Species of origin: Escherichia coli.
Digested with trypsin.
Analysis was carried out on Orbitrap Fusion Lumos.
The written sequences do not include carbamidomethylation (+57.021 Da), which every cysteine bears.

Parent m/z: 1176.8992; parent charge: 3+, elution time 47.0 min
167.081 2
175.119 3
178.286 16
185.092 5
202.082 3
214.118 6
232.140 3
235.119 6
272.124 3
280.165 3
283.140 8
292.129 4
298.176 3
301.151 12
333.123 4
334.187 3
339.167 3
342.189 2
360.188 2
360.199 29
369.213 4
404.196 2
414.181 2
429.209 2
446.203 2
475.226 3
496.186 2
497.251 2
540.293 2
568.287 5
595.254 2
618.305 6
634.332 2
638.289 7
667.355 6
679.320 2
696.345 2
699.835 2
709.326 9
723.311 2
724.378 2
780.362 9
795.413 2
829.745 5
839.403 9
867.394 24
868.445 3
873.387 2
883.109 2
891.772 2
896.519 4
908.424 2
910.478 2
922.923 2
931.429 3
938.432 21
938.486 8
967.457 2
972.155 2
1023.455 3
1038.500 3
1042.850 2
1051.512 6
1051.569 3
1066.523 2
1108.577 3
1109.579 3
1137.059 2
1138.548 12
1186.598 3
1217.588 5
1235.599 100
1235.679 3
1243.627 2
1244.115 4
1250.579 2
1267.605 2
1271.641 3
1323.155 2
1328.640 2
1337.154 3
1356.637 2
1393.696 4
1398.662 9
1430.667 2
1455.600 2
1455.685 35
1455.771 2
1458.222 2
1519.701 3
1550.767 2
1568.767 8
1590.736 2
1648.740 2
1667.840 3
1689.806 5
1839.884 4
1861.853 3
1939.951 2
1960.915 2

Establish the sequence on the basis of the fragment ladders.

Given a precursor m/z of 1176.8992 and a charge of 3+, the neutral mass equals 3527.676 Da.

Series: y; read from: C-terminus; start: water plus a proton (19.018):
y1 175.119: +156.101 = R
y2 232.140: +57.021 = G
y3 360.199: +128.059 = Q
y4 475.226: +115.027 = D
y5 638.289: +163.063 = Y
y6 709.326: +71.037 = A
y7 780.362: +71.036 = A
y8 867.394: +87.032 = S
y9 938.432: +71.038 = A
y10 1051.512: +113.080 = L/I
y11 1138.548: +87.036 = S
y12 1235.599: +97.051 = P
y13 1398.662: +163.063 = Y
y14 1455.685: +57.023 = G
y15 1568.767: +113.082 = L/I
y16 1667.840: +99.073 = V
y18 1839.884: +172.044 = a mass that would fit D + G
Final y -> MH+: 1688.80 = a gap that this step does not resolve

b ladder as read from the N-terminus, with a proton (1.007) as the base:
b2 214.118: +213.111 = a mass that would fit G + R, or N + V
b3 301.151: +87.033 = S
b5 595.254: +294.103 = a mass that would fit F + M(+15.99), or M + Y
b6 723.311: +128.057 = Q
b ion 1023.455: +300.144 = a gap that this step does not resolve
b ion 1356.637: +333.182 = a gap that this step does not resolve
b ion 1519.701: +163.064 = Y
b ion 1590.736: +71.035 = A
b ion 1689.806: +99.070 = V
b ion 1861.853: +172.047 = a mass that would fit D + G
b ion 1960.915: +99.062 = V

These steps get as far as [gap 213.111]S[gap 294.103]Q[gap 300.144][gap 333.182]YAV[gap 172.047]VLGYPSLASAAYDQGR, leaving the gaps open. Read L as L or I.

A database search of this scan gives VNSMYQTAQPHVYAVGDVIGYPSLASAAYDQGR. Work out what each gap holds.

VN accounts for the 213.111 gap (calc. 213.111).
MY accounts for the 294.103 gap (calc. 294.104).
TAQ accounts for the 300.144 gap (calc. 300.143).
PHV accounts for the 333.182 gap (calc. 333.180).
GD accounts for the 172.047 gap (calc. 172.048).
Total: 3527.678 Da calculated, 3527.676 Da from the precursor.

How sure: 0.99
Fragment matches: 167.081 is int. PS-H2O; 175.119 is y1; 185.092 is int. PS; 202.082 is int. NS; 214.118 is b2; 232.140 is y2; 235.119 is int. PH; 272.124 is int. VGD; 280.165 is int. PSL-H2O; 283.140 is b3-H2O; 292.129 is int. YQ; 298.176 is int. PSL; 301.151 is b3; 333.123 is int. NSM; 334.187 is int. PHV; 342.189 is y3-H2O; 360.199 is y3; 369.213 is int. PSLA; 414.181 is b4-H2O; 429.209 is int. QTAQ; 475.226 is y4; 496.186 is int. NSMY; 497.251 is int. PHVY; 568.287 is int. PHVYA; 595.254 is b5; 618.305 is y12^2+; 638.289 is y5; 667.355 is int. PHVYAV; 699.835 is y13^2+; 709.326 is y6; 723.311 is b6; 780.362 is y7; 867.394 is y8; 922.923 is b17-NH3^2+; 931.429 is b17^2+; 938.432 is y9; 1023.455 is b9; 1051.512 is y10; 1138.548 is y11; 1217.588 is y12-H2O; 1235.599 is y12; 1328.640 is a12; 1356.637 is b12; 1398.662 is y13; 1455.685 is y14; 1519.701 is b13; 1550.767 is y15-H2O; 1568.767 is y15; 1590.736 is b14; 1667.840 is y16; 1689.806 is b15; 1839.884 is y18; 1861.853 is b17; 1960.915 is b18